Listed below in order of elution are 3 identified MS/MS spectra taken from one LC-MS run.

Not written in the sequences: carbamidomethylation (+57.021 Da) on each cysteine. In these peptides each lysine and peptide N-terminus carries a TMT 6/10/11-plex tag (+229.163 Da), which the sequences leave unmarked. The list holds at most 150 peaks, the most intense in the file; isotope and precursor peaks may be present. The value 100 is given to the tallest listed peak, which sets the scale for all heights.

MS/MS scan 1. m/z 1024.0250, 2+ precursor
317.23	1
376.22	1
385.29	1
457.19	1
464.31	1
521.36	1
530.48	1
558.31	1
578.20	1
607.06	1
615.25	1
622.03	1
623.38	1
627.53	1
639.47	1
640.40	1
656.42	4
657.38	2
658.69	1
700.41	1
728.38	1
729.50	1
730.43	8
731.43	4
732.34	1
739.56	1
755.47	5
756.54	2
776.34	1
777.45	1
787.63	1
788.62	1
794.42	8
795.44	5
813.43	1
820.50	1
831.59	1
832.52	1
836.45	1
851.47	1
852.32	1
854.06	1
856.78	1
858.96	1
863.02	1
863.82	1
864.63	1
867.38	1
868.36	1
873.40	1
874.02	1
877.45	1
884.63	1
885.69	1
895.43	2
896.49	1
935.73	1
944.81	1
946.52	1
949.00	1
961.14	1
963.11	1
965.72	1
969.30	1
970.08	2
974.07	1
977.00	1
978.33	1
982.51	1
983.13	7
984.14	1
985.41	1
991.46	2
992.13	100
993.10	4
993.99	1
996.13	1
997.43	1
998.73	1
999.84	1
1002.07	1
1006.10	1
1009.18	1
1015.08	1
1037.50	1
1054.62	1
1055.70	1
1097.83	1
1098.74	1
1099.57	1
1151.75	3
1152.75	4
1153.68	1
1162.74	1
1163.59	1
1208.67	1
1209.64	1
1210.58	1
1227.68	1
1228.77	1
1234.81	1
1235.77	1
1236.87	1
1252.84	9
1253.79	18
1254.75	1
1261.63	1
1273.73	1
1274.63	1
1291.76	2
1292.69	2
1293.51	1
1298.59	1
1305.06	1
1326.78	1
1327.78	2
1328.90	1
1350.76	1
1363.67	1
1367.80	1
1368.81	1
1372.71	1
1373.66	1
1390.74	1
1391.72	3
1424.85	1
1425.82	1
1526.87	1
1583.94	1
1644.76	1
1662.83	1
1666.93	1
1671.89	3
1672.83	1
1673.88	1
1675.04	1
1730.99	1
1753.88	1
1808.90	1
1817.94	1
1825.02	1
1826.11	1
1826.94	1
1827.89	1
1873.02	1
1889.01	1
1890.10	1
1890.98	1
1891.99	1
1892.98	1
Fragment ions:
656.42: y6
755.47: y7
1151.75: y11
1252.84: y12
794.42: b6
1291.76: b11
657.38: y6 iso1
756.54: y7 iso1
795.44: b6 iso1
Proposed sequence: SM(ox)GTGDTPGLEVPSSPLR selected as M+1
How sure: 90%

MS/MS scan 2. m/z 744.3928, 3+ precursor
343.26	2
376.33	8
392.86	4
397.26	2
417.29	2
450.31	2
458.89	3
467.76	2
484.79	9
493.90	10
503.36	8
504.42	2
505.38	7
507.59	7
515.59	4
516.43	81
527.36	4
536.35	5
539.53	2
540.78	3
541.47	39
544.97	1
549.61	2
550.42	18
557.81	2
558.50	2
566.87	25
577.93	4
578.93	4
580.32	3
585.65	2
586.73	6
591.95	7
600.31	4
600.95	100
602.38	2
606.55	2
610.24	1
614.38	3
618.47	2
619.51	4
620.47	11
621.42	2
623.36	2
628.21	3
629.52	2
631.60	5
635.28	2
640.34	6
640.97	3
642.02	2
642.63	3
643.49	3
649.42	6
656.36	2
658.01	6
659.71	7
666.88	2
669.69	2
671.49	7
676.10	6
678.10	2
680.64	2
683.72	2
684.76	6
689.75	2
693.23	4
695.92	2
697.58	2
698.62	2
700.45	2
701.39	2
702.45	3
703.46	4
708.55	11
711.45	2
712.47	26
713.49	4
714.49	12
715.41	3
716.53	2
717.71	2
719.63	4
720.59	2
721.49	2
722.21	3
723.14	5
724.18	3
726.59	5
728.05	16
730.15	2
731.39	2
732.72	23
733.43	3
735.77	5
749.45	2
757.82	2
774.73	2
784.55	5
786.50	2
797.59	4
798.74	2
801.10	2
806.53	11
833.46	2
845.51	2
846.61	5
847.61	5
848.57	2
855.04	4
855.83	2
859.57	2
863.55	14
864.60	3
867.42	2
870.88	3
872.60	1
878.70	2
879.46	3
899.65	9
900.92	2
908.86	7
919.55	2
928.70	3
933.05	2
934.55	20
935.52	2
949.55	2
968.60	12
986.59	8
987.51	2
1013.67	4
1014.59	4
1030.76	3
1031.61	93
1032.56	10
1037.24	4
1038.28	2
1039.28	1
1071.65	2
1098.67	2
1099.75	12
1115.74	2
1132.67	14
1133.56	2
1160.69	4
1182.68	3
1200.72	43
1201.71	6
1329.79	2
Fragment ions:
376.33: y1
505.38: y2
620.47: y3
749.45: y4
863.55: y5
934.55: y6
1031.61: y7
516.43: y7++
1132.67: y8
566.87: y8++
503.36: b2
671.49: b4
784.55: b5
899.65: b6
986.59: b7
493.90: b7++
1099.75: b8
550.42: b8++
1200.72: b9
600.95: b9++
806.53: b13++
602.38: y3-H2O
1014.59: y7-NH3
968.60: b7-H2O
541.47: b8-H2O++
504.42: b2 iso1
621.42: y3 iso1
864.60: y5 iso1
935.52: y6 iso1
987.51: b7 iso1
1032.56: y7 iso1
1133.56: y8 iso1
1201.71: b9 iso1
Proposed sequence: CIPALDSLTPANEDQ(deam)K
How sure: 98%
Mass error: +0.4 ppm

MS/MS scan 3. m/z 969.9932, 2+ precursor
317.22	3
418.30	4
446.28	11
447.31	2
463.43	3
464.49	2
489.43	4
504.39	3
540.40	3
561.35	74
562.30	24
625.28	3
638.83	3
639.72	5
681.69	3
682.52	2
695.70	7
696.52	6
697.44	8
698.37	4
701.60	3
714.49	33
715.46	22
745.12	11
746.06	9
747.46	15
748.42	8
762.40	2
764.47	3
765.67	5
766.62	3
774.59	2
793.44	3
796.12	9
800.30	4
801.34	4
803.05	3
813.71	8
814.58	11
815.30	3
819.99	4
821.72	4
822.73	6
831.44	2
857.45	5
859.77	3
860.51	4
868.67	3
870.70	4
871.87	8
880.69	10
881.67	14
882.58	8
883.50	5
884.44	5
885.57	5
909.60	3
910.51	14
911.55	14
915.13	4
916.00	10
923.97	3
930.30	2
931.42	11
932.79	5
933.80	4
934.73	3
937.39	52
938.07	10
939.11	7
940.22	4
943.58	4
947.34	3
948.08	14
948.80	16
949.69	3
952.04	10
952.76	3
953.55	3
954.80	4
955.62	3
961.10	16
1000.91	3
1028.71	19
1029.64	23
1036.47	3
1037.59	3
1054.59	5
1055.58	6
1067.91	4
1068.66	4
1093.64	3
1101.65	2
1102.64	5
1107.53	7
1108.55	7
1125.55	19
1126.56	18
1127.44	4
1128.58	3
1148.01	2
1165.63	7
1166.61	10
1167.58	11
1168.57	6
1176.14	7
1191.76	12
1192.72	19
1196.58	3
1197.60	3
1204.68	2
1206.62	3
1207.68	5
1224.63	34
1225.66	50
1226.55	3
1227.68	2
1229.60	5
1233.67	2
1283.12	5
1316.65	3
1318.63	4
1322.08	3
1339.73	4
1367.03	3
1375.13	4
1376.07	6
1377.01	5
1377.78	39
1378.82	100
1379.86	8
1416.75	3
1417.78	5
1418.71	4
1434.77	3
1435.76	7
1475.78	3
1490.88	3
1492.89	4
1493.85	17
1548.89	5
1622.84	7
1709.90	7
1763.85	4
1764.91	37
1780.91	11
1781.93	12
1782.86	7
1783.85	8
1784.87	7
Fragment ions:
504.39: y4
714.49: y6
1028.71: y10
1191.76: y11
1377.78: y12
1492.89: y13
317.22: b1
446.28: b2
561.35: b3
747.46: b4
910.51: b5
1054.59: b7
1125.55: b8
1224.63: b9
1434.77: b11
1763.85: b14
697.44: y6-NH3
1475.78: y13-NH3
1036.47: b7-H2O
1107.53: b8-H2O
1206.62: b9-H2O
1416.75: b11-H2O
418.30: a2
447.31: b2 iso1
562.30: b3 iso1
698.37: y6-NH3 iso1
748.42: b4 iso1
Proposed sequence: SEDWYGSAVPLLTDR selected as M+1
How sure: 99%

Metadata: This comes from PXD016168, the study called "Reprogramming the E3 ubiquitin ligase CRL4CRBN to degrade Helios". In terms of species, the sample is from Homo sapiens. Experimental condition: run type: fraction series; strain: Jurkat; material: cells; health: T-cell acute lymphoblastic leukemia cell line; time: 4 hours; tmt channels: vehicle (DMSO) x3, ALV1 1 µM, ALV2 1 µM; fraction: 16. The protein sample was treated with trypsin for digestion. Instrument: Orbitrap Fusion Lumos; fragmentation: CID. Fragments were measured at unit resolution, so match them within 0.5 m/z.